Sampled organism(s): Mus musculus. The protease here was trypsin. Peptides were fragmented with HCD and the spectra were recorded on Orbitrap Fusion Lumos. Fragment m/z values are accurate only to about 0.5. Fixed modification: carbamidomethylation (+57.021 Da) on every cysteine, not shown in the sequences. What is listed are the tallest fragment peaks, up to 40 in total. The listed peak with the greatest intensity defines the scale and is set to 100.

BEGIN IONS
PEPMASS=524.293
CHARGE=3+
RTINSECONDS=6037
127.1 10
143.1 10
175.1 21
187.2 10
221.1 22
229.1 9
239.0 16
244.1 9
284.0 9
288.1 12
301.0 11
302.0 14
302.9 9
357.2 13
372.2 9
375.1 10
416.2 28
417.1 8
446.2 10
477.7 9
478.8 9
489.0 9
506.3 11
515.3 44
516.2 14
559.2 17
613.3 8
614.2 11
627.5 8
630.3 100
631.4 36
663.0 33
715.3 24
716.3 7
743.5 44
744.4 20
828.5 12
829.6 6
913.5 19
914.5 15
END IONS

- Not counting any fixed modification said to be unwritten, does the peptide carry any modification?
  None to report.

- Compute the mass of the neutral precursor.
  Using (m/z − 1.00728) × 3, the mass is 1569.857 Da.

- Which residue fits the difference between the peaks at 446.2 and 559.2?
  The spacing comes out at 113.0. That corresponds to leucine or isoleucine (L/I), residue mass 113.1.

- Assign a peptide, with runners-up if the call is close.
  {"AMDQLVGLLDVQLR": "99%"}

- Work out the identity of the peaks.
  175.1,y1
288.1,y2
372.2,y6++
416.2,y3
417.1,y3 isotope
446.2,b4
515.3,y4
516.2,y4 isotope
559.2,b5
613.3,y5-NH3
627.5,y11++
630.3,y5
631.4,y5 isotope
715.3,b7
716.3,b7 isotope
743.5,y6
744.4,y6 isotope
828.5,b8
829.6,b8 isotope
913.5,y8